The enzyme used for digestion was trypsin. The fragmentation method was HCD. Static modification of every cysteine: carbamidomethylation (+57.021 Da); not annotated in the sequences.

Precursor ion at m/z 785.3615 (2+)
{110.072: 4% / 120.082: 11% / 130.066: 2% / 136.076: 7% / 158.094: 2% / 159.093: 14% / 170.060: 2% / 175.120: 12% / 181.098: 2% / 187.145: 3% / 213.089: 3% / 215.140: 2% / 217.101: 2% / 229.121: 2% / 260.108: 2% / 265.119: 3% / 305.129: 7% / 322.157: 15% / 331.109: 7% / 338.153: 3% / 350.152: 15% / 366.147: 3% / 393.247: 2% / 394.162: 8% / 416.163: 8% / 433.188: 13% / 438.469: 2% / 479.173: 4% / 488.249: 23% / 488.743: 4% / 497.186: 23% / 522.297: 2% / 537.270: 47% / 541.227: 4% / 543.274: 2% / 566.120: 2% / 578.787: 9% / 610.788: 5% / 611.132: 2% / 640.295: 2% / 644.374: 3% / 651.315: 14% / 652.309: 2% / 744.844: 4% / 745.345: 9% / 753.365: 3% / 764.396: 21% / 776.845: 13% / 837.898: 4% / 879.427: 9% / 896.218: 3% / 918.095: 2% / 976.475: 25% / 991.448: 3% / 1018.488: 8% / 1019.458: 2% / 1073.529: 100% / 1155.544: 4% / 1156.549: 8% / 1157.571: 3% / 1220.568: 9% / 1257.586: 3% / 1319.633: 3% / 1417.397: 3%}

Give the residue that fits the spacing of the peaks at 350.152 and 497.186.
Peak-to-peak difference 147.034; matches methionine (M) with oxidation, residue mass 147.035.

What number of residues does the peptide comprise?
Number of residues: 12.

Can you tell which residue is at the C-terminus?
That is arginine (R).

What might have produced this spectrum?
WYM[+15.9949]PPDLYPSER - 99%

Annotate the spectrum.
ion	m/z
y9	1073.53
y9^2	537.27
y8	976.48
b3	497.19
y4	488.25
y6	764.40
b2	350.15
a2	322.16
imm. W	159.09
y5	651.32
parent-NH3^2	776.85
b3-CH4SO	433.19
y1	175.12
y10	1220.57
y7	879.43
y10-CH4SO^2	578.79
imm. Y	136.08
y10^2	610.79
y8^2	488.74
b3-H2O	479.17
parent-CH4SO^2	753.37
y11-CH4SO	1319.63
PD internal	213.09
y1-NH3	158.09
DL internal	229.12

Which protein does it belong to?
Beta-1,3-galactosyltransferase 2 (B3GALT2, O43825), residues 296 to 307.

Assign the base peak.
The identity of the m/z 1073.529 peak is y9: the last 9 residues (PPDLYPSER), charge 1+.